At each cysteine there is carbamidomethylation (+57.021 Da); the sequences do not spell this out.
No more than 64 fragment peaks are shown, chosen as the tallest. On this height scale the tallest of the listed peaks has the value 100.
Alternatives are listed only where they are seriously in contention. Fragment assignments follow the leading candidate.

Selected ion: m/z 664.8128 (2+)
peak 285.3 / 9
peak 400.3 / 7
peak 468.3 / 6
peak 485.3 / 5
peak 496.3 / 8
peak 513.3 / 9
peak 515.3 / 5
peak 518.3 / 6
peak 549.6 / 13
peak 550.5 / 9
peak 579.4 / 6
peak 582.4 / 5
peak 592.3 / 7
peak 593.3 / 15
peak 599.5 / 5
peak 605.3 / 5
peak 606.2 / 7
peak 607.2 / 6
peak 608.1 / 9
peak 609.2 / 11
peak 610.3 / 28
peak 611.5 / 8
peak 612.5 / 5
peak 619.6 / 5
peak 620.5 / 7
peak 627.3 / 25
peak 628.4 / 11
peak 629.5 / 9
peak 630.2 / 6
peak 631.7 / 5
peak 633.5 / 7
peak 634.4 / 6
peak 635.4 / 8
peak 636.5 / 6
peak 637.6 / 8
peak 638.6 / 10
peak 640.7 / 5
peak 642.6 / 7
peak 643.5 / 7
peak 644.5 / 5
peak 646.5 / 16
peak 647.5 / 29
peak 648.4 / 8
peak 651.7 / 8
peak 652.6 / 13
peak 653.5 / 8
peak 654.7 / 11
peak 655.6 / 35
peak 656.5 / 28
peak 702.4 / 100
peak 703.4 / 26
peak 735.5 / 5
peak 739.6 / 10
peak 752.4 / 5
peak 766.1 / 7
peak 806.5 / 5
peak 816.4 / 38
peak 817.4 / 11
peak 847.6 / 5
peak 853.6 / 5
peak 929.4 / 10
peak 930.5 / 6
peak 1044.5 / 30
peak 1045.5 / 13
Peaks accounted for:
518.3: y5
605.3: y6
702.4: y7
816.4: y8
929.4: y9
1044.5: y10
579.4: y11 2+
608.1: y12 2+
285.3: b3
400.3: b4
513.3: b5
627.3: b6
496.3: b5-NH3
610.3: b6-NH3
485.3: a5
655.6: precursor-H2O 2+
611.5: b6-NH3 iso1
628.4: b6 iso1
703.4: y7 iso1
817.4: y8 iso1
930.5: y9 iso1
1045.5: y10 iso1
Likeliest peptide: NGIDLNPSGNDGR
Conf.: high, 99%
Modified residues: none; Elemental formula: C52H85N19O22; Calculated mass: 1327.6117 Da; Error: -0.5 ppm; Matched intensity: 53%; Bond coverage: 8 of 12; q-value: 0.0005; Measured neutral mass: 1327.611 Da

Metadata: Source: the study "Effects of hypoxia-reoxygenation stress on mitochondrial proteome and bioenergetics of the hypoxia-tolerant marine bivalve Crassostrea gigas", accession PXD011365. The sample was prepared from Magallana gigas. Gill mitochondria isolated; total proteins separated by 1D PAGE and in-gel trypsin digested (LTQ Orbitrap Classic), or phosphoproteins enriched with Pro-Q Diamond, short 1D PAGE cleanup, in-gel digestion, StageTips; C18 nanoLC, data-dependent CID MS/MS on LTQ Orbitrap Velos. The sample: material: gill mitochondria; extract: phosphoprotein-enriched mitochondrial proteins. Protease used: trypsin. Fragment m/z values are accurate only to about 0.5.